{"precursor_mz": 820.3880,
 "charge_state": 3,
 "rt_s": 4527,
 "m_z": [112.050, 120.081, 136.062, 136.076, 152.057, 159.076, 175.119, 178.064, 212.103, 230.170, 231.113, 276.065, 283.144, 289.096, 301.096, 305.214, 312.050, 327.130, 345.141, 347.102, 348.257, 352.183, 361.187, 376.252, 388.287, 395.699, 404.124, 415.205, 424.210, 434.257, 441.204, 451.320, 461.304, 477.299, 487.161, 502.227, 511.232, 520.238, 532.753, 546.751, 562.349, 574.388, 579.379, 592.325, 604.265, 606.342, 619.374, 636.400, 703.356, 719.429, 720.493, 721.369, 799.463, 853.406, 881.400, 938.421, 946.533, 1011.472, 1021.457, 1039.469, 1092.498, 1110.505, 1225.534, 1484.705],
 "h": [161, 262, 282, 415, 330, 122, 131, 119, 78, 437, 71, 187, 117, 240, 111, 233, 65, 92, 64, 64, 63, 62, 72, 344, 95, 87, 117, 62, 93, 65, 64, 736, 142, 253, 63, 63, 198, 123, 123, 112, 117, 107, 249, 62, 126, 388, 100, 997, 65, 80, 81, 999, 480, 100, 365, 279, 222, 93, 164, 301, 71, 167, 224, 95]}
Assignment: (tmtpro)-ATEDC(cam)GTADC(cam)QFYGQK(tmtpro), 99%
Mods: a TMTpro tag on the N-terminus, carbamidomethylation on C5, carbamidomethylation on C10 and a TMTpro tag on K16; Molecular formula: C91[13C]14H161N23[15N]4O36S2; Theoretical neutral mass: 2458.1390 Da; Bond coverage: 14 of 15; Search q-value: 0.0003; Protein: Zinc finger protein castor homolog 1 (CASZ1, Q86V15); Residues: 591-606; Protein's organism: Homo sapiens; Neutral mass: 2458.142 Da; Residues whose order the peaks leave open: C10-Q11
Peak assignments: imm. F = 120.081, imm. Y = 136.076, internal GT = 159.076, internal DC(cam) = 276.065, internal C(cam)Q = 289.096, intact tag = 305.214, internal GTAD = 345.141, internal ADC(cam) = 347.102, a1 = 348.257, b1 = 376.252, internal DC(cam)Q = 404.124, y1 = 451.320, b2 = 477.299, y2-NH3 = 562.349, y2 = 579.379, b3 = 606.342, y3-NH3 = 619.374, y3 = 636.400, b4-H2O = 703.356, b4 = 721.369, y4 = 799.463, a5 = 853.406, b5 = 881.400, b6 = 938.421, y5 = 946.533, a7 = 1011.472, b7-H2O = 1021.457, b7 = 1039.469, b8-H2O = 1092.498, b8 = 1110.505, b9 = 1225.534

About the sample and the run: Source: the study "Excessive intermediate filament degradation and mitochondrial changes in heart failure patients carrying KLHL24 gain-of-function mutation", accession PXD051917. Sampled organism(s): Homo sapiens. enzyme=trypsin. Instrument and fragmentation method: Orbitrap Exploris 480, HCD.